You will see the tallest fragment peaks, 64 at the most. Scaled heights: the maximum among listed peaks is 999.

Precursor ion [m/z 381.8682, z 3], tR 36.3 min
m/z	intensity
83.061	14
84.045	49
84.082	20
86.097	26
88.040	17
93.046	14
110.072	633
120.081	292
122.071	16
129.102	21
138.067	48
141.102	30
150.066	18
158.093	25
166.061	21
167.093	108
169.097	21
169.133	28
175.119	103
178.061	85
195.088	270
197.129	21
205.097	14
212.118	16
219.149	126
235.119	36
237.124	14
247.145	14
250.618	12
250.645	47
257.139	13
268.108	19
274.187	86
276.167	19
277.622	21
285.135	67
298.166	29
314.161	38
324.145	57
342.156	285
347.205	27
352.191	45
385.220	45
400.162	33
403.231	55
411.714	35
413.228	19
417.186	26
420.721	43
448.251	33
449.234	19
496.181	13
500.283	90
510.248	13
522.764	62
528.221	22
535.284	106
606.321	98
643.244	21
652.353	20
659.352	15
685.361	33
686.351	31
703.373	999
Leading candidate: VFGHPASTATR
Est. probability: 99%
Precursor error: -0.4 ppm
Explained intensity: 75%
Residues the ladder does not order: none
Explained peaks: immonium H at 110.072, immonium F at 120.081, PA-CO internal at 141.102, y1-NH3 at 158.093, GH-CO internal at 167.093, PA internal at 169.097, y1 at 175.119, GH internal at 195.088, FG internal at 205.097, a2 at 219.149, HP internal at 235.119, b2 at 247.145, y2 at 276.167, FGH internal at 342.156, y3 at 347.205, y7 2+ at 352.191, y8-H2O 2+ at 411.714, y8 2+ at 420.721, y4 at 448.251, y9 2+ at 449.234, y10 2+ at 522.764, y5 at 535.284, y6 at 606.321, y7-H2O at 685.361, y7-NH3 at 686.351, y7 at 703.373
Probable co-eluting peptide: FHDQDPEVR, 3+, precursor 381.51. Ions: y2 at 274.187, b2 at 285.135, b3 at 400.162, y3 at 403.231, y4 at 500.283, b4 at 528.221, b5 at 643.244

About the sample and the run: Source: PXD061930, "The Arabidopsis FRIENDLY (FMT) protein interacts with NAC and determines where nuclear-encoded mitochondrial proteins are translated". Organism of origin: Arabidopsis thaliana. Conditions of this sample: material: seedlings; time: 8 days growth, 6 h biotin labelling; medium: liquid medium; extract: streptavidin-purified biotinylated proteins, on-bead trypsin digest. Enzymatic digestion was performed using trypsin. The instrument was Q Exactive Plus.